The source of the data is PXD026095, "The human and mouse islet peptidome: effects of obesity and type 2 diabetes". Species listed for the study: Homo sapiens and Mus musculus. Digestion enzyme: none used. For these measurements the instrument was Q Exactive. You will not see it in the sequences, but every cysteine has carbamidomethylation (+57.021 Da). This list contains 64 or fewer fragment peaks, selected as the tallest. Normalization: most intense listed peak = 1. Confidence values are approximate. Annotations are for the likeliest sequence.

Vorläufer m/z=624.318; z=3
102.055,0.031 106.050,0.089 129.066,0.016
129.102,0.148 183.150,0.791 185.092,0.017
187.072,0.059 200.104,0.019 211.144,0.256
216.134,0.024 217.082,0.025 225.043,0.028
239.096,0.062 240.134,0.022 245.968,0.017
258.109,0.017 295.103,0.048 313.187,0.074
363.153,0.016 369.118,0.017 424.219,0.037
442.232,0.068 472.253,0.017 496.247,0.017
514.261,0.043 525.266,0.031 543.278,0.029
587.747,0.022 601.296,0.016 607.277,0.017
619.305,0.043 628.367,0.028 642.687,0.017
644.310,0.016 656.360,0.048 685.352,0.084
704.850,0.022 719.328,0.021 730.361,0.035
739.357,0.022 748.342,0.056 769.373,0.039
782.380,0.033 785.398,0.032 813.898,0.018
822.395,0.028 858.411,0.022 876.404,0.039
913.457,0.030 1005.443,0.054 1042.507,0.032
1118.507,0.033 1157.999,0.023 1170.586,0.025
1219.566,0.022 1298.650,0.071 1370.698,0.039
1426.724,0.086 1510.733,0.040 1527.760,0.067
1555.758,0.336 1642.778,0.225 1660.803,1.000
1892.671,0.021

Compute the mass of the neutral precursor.
(m/z − 1.00728) × 3 = 1869.932 Da.

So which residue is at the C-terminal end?
Serine [S].

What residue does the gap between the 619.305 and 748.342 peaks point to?
The interval measures 129.037 and matches glutamate (E), residue mass 129.043.

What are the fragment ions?
102.055 (imm E) | 106.050 (y1+) | 129.066 (int(AG)) | 183.150 (a2+) | 185.092 (int(PS)) | 187.072 (int(GE)) | 200.104 (int(QA)) | 211.144 (b2+) | 216.134 (int(SK)) | 217.082 (y2-H2O+) | 258.109 (int(EQ)) | 313.187 (int(PSK)) | 363.153 (y4+) | 442.232 (int(PSKE)) | 514.261 (int(QEKQ)) | 543.278 (int(PSKET)) | 601.296 (y6-H2O+) | 619.305 (y6+) | 656.360 (int(PSKETI)) | 748.342 (y7+) | 782.380 (y14++) | 822.395 (y15-NH3++) | 858.411 (y8-H2O+) | 876.404 (y8+) | 1005.443 (y9+) | 1118.507 (y10+) | 1219.566 (y11+) | 1642.778 (y15-H2O+) | 1660.803 (y15+)

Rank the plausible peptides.
1) PLPSKETIEQEKQAGES (99%)

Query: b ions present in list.
b2.

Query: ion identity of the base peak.
The ion observed at m/z 1660.803 is y15+. It represents the last 15 residues (PSKETIEQEKQAGES), charge 1+.

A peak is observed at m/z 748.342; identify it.
Identity of m/z 748.342: y7+ - the last 7 residues (EKQAGES), charge 1+.

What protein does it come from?
Thymosin beta-4 (TMSB4X, P62328, Homo sapiens), residues 28 to 44 (other genes whose proteins hold it: 1).